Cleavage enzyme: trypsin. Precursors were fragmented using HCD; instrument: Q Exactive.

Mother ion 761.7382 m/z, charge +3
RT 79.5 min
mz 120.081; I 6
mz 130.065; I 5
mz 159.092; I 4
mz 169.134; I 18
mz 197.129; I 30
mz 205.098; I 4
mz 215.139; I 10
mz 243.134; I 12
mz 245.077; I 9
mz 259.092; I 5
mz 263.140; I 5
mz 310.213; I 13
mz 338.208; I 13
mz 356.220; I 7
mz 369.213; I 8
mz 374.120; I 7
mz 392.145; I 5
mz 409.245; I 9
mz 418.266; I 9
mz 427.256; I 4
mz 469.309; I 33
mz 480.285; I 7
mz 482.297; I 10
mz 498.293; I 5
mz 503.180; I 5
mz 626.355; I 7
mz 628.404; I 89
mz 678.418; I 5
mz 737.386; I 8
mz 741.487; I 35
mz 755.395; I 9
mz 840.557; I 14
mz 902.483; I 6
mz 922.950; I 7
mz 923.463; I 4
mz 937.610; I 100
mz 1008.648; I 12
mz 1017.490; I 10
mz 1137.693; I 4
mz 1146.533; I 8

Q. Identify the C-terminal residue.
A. That is lysine (K).

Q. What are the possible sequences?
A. {"ELLAAQEFDEEAPVIPISALK": "probable"}

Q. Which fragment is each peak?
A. 120.081 (imm(F)); 169.134 (internal PV-CO); 197.129 (internal PV); 215.139 (a2); 243.134 (b2); 245.077 (internal DE); 259.092 (internal EE); 310.213 (internal PVI); 338.208 (b3-H2O); 356.220 (b3); 369.213 (internal PISA); 374.120 (internal DEE); 392.145 (internal EFD); 409.245 (b4-H2O); 418.266 (y4); 427.256 (b4); 469.309 (y9^2); 480.285 (b5-H2O); 482.297 (internal PISAL); 498.293 (b5); 626.355 (b6); 628.404 (y6); 737.386 (b7-H2O); 741.487 (y7); 755.395 (b7); 840.557 (y8); 937.610 (y9); 1008.648 (y10); 1017.490 (b9); 1137.693 (y11); 1146.533 (b10)

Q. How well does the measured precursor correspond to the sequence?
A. Error in ppm: -5.2 (calculated m/z 761.7421).

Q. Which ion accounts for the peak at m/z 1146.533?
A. The peak at m/z 1146.533 belongs to b10, i.e. the first 10 residues (ELLAAQEFDE), charge 1+.

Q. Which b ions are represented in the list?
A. b2, b3, b4, b5, b6, b7, b9 and b10.